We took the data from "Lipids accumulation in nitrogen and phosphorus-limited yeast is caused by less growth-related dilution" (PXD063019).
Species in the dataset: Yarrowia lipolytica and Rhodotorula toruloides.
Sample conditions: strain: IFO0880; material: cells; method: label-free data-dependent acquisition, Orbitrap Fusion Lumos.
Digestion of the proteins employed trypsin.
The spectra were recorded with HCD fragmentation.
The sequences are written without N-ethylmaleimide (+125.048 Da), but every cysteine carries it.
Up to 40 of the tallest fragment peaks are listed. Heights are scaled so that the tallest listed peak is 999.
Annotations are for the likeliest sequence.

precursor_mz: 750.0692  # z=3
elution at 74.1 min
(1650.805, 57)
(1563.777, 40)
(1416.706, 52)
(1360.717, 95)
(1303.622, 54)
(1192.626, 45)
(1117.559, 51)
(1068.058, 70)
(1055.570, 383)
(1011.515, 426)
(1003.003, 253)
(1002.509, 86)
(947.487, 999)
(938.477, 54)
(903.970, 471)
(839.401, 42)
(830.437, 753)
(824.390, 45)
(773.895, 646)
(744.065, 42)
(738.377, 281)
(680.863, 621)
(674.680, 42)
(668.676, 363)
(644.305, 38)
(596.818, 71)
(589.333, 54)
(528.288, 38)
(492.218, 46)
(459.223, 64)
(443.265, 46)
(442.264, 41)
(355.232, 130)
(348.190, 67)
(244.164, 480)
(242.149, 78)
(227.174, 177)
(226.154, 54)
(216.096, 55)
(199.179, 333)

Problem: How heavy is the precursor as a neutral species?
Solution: In daltons, 2247.186, from (m/z − 1.00728) × 3.

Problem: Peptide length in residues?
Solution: The peptide has 21 residues.

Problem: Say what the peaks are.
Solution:
m/z 947.487: y18(2+)
m/z 830.437: y16(2+)
m/z 773.895: y15(2+)
m/z 680.863: y13(2+)
m/z 244.164: y2
m/z 903.970: y17(2+)
m/z 1011.515: y19(2+)
m/z 1055.570: y10
m/z 199.179: a2
m/z 738.377: y14(2+)
m/z 1003.003: y19-17(2+)
m/z 227.174: b2
m/z 355.232: b3
m/z 1360.717: y13
m/z 1002.509: y19-18(2+)
m/z 242.149: int. LQ
m/z 596.818: y11(2+)
m/z 1068.058: y20(2+)
m/z 348.190: int. SFL
m/z 216.096: int. QS
m/z 938.477: y18-18(2+)
m/z 226.154: y2-18
m/z 589.333: b5
m/z 1192.626: y11
m/z 744.065: parent-18(3+)
m/z 674.680: y19(3+)
m/z 442.264: b4
m/z 528.288: y10(2+)

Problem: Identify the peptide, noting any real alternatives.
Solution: ILQSFLADPAHPESALNSIPK, probability 99%